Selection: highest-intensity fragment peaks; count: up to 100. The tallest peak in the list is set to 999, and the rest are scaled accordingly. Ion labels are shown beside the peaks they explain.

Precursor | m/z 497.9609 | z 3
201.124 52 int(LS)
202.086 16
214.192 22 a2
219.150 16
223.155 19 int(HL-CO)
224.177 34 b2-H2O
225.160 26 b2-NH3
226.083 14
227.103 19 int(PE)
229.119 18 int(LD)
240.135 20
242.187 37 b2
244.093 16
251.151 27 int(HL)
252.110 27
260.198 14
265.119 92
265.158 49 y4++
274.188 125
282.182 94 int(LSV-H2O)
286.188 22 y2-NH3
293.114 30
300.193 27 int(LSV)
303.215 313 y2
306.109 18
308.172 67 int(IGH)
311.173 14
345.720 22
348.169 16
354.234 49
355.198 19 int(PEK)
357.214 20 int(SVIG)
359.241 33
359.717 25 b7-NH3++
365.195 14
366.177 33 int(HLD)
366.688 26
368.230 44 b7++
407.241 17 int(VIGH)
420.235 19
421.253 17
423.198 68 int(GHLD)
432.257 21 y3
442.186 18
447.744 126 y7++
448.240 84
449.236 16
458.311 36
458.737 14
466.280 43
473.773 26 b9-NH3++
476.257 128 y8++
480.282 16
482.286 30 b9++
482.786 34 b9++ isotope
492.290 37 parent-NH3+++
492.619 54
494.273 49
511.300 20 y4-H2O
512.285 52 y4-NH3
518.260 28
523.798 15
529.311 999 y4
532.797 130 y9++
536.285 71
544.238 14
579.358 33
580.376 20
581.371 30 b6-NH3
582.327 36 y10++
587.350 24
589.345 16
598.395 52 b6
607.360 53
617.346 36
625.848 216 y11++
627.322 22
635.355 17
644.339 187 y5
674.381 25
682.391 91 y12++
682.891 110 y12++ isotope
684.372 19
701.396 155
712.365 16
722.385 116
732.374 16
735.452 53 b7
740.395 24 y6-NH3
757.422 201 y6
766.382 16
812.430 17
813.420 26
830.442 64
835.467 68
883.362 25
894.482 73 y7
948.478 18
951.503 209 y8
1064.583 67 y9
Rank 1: KLSVIGHLDPEKR
Reliability: high, 99%
Precursor error: +2.7 ppm | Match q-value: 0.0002 | Order taken from the database: K12-R13

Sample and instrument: The biological material was derived from Galleria mellonella. Saliva diluted in Tris-Cl/NaCl/DTT/glycerol buffer; tryptic peptides separated on Easy-nLC 1000 with PepMap C18 (15 cm), 60 min gradient; Q Exactive HF, data-dependent top-15 HCD, positive mode; Sequest/Proteome Discoverer search. Recorded for this sample: material: saliva; time: larva; medium: beeswax. Enzymatic digestion was performed using trypsin. MS/MS acquired on Q Exactive HF.